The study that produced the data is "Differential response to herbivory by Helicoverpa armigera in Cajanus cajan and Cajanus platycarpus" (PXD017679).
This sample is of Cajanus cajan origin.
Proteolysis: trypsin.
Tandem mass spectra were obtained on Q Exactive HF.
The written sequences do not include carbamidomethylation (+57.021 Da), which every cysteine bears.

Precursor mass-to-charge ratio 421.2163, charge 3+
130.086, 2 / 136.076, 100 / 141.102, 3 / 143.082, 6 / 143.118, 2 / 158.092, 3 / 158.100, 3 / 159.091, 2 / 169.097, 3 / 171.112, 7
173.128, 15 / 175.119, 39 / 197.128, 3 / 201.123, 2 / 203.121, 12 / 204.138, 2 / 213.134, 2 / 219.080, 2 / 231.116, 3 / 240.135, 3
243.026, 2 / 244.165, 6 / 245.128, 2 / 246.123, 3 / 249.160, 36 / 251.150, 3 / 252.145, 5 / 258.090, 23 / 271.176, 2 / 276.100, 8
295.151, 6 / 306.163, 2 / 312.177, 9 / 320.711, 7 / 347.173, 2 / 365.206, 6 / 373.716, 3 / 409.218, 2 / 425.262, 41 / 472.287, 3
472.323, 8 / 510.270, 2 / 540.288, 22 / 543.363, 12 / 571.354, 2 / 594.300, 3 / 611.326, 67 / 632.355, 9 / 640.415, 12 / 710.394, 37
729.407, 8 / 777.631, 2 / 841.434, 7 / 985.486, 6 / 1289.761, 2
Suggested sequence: YIGSMVADIHR
How sure: 99%
Alternative assignments: n/a
Mass error: -1.1 ppm
Cleavages seen: 8 of 10
Neutral mass: 1260.627 Da
Order taken from the database: Y1-I2, G3-S4
Assigned peaks: 136.076 -> immonium Y, 611.326 -> y(5), 425.262 -> y(3), 175.119 -> y(1), 710.394 -> y(6), 249.160 -> a(2), 258.090 -> int. GSM-H2O, 540.288 -> y(4), 203.121 -> int. MV-CO, 312.177 -> y(2), 276.100 -> int. GSM, 841.434 -> y(7), 171.112 -> int. IG, 295.151 -> y(2)-NH3, 985.486 -> y(9), 594.300 -> y(5)-NH3, 158.092 -> y(1)-NH3, 251.150 -> int. IH, 231.116 -> int. MV, 219.080 -> int. SM, 213.134 -> y(3) 2+, 143.118 -> int. IG-CO, 306.163 -> y(5) 2+